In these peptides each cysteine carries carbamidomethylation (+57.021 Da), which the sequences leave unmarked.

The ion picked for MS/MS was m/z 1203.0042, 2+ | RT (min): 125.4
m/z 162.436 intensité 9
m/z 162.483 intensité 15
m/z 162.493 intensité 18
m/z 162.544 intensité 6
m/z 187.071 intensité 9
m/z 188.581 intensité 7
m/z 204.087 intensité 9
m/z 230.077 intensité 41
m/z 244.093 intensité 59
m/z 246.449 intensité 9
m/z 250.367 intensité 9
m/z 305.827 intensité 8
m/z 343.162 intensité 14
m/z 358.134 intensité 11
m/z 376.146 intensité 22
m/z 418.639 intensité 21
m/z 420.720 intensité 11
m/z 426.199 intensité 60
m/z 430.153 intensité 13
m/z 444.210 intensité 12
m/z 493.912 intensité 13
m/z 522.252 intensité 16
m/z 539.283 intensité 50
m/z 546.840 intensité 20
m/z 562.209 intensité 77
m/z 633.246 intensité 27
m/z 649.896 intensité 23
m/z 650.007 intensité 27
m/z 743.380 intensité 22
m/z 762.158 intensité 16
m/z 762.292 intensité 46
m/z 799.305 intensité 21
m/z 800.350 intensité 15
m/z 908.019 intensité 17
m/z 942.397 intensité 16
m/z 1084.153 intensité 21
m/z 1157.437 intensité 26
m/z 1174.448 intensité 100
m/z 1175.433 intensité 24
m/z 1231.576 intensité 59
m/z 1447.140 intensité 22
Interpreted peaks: 376.15 y4, 562.21 y6 +GE, 633.25 y7 +A, 762.29 y8 +E, 1174.45 y12, 230.08 b2 +DN, 343.16 b3 +L, 444.21 b4 +T, 743.38 b6 +LW, 1231.58 b11, 244.09 y2-H2O, 358.13 y4-H2O, 1157.44 y12-NH3, 426.20 b4-H2O, 539.28 b5-H2O, 187.07 int(GE)
First choice: DNLTLWTSDNAPDEAEAGEGGEN (0.90)
PTMs: none
Formula: C98H145N27O44
Precursor mass error: -0.0 ppm
Matched intensity: 62%
Backbone bonds with an ion: 9 of 22
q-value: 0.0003

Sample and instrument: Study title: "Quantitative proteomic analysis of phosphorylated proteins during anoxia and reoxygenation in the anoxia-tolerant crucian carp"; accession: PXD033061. The analysed material came from Carassius carassius. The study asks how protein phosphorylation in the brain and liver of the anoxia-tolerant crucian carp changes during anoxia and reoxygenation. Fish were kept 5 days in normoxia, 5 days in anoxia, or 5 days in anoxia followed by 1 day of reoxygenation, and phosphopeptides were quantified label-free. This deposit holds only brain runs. Conditions of this sample: material: brain; extract: phosphopeptides (TiO2 enrichment). Digested with trypsin. MS used: Q Exactive.